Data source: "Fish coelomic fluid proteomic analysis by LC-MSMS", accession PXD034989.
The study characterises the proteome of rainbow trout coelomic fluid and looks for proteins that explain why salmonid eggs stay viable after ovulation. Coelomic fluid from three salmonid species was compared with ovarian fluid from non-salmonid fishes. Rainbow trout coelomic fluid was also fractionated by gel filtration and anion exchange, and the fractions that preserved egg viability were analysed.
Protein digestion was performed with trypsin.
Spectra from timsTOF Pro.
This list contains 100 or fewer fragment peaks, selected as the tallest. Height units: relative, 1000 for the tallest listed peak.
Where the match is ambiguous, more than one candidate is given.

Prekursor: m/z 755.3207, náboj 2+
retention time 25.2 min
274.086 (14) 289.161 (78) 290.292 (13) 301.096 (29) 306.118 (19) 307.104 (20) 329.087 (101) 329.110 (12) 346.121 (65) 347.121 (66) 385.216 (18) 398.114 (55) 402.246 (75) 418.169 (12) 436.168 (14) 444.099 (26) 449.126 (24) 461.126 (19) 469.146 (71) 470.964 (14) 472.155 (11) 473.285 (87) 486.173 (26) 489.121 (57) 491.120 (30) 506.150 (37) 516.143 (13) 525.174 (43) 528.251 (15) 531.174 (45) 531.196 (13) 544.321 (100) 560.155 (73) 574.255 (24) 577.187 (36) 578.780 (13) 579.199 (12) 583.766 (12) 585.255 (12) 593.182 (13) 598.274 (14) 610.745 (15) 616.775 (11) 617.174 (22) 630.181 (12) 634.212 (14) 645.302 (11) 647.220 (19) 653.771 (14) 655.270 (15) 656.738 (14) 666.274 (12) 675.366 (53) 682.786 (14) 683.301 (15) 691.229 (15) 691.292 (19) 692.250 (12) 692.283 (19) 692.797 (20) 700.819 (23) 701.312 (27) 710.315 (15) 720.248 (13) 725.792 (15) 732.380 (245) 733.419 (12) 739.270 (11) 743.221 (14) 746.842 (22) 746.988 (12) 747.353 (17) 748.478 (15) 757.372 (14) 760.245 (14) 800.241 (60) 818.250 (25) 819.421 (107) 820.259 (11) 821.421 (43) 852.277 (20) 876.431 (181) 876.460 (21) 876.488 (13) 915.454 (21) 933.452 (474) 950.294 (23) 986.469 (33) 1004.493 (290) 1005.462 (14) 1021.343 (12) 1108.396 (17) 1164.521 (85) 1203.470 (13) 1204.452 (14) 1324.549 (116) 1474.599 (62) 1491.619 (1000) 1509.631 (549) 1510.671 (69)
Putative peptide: QGC(cam)C(cam)AGGSGMAALGGR
ID confidence: 0.99
Formula: C56H96N22O21S3; Explained intensity: 57%; Bond coverage: 13 of 15; Stretches of unproven order: G14-R16
Ion assignments: 289.16 (y3); 329.09 (b3-NH3); 346.12 (b3); 385.22 (y4-NH3); 402.25 (y4); 449.13 (int. GC(cam)C(cam)A); 473.29 (y5); 489.12 (b4-NH3); 506.15 (b4); 544.32 (y6); 560.16 (b5-NH3); 574.26 (y13-NH3^2); 577.19 (b5); 617.17 (b6-NH3); 634.21 (b6); 653.77 (y14-H2O^2); 675.37 (y7); 682.79 (y15-NH3^2); 691.23 (b7); 691.29 (y15^2); 732.38 (y8); 760.25 (b8-H2O); 818.25 (b9-NH3); 819.42 (y9); 876.43 (y10); 915.45 (y11-H2O); 933.45 (y11); 986.47 (y12-H2O); 1004.49 (y12); 1108.40 (b12); 1164.52 (y13); 1203.47 (b13-H2O); 1204.45 (b13-NH3); 1324.55 (y14); 1509.63 (precursor)